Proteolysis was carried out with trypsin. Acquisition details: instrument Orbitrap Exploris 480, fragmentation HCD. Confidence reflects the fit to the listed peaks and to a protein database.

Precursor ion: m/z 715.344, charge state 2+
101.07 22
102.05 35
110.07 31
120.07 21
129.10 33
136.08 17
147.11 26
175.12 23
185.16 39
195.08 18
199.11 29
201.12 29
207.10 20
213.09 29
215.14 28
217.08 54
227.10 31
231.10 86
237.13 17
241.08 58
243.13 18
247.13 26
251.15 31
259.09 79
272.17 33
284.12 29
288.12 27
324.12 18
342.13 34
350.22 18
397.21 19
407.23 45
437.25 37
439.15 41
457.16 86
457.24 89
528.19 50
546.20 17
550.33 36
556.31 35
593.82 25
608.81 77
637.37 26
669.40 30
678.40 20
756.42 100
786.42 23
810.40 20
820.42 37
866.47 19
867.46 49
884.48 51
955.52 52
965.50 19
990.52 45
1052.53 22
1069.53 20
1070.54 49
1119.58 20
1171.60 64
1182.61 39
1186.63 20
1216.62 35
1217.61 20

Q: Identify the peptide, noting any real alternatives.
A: EETDAQSLVHLST
ID confidence: 99%
Other contenders: -

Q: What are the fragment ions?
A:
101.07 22 imm(Q)
102.05 35 a1
110.07 31 imm(H)
120.07 21 y1
129.10 33 unassigned
136.08 17 unassigned
147.11 26 unassigned
175.12 23 unassigned
185.16 39 unassigned
195.08 18 unassigned
199.11 29 unassigned
201.12 29 int SL
207.10 20 y2
213.09 29 unassigned
215.14 28 unassigned
217.08 54 int TD
227.10 31 unassigned
231.10 86 a2
237.13 17 int VH
241.08 58 b2-H2O
243.13 18 unassigned
247.13 26 unassigned
251.15 31 int HL
259.09 79 b2
272.17 33 unassigned
284.12 29 unassigned
288.12 27 int TDA
324.12 18 unassigned
342.13 34 b3-H2O
350.22 18 int LVH
397.21 19 unassigned
407.23 45 unassigned
437.25 37 int SLVH
439.15 41 unassigned
457.16 86 b4-H2O
457.24 89 y4
528.19 50 b5-H2O
546.20 17 b5
550.33 36 unassigned
556.31 35 y5
593.82 25 unassigned
608.81 77 unassigned
637.37 26 unassigned
669.40 30 y6
678.40 20 unassigned
756.42 100 y7
786.42 23 unassigned
810.40 20 unassigned
820.42 37 unassigned
866.47 19 y8-H2O
867.46 49 y8-NH3
884.48 51 y8
955.52 52 y9
965.50 19 unassigned
990.52 45 unassigned
1052.53 22 y10-H2O
1069.53 20 unassigned
1070.54 49 y10
1119.58 20 unassigned
1171.60 64 y11
1182.61 39 unassigned
1186.63 20 unassigned
1216.62 35 unassigned
1217.61 20 unassigned

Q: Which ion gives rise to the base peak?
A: m/z 756.42 = y7; the last 7 residues (SLVHLST), charge 1+.